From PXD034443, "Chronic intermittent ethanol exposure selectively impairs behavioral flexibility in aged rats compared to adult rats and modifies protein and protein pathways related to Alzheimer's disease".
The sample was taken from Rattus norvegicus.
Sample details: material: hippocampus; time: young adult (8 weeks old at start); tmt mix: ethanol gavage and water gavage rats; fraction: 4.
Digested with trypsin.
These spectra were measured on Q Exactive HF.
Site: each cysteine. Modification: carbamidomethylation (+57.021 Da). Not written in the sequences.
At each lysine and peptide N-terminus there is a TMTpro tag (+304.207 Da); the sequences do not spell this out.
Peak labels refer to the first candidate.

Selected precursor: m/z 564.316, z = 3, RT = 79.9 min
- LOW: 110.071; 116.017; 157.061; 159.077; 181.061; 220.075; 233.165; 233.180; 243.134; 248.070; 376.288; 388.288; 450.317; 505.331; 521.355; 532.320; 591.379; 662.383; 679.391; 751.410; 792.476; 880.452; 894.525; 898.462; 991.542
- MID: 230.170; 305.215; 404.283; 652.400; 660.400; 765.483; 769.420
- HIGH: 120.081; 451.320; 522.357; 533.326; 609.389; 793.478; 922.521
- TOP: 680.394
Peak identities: 120.081 is imm. F, 159.077 is internal SA, 220.075 is internal CS-CO, 243.134 is internal LE, 248.070 is internal CS, 305.215 is intact tag, 376.288 is a1+, 404.283 is b1+, 451.320 is y1+, 505.331 is a2+, 522.357 is y2+, 533.326 is b2+, 591.379 is y3-H2O+, 609.389 is y3+, 652.400 is a3+, 662.383 is b3-H2O+, 680.394 is b3+, 751.410 is y4-H2O+, 765.483 is a4+, 769.420 is y4+, 793.478 is b4+, 880.452 is y5-H2O+, 894.525 is a5+, 898.462 is y5+, 922.521 is b5+
Candidate: VEFLECSAK (prob. 99%)
Mods: only the fixed ones
Formula: C63[13C]14H125N13[15N]4O22S
Theoretical neutral mass: 1689.9257 Da
Matched intensity: 91%
Cleavages seen: 8 of 8
Neutral mass: 1689.926 Da
Order taken from the database: none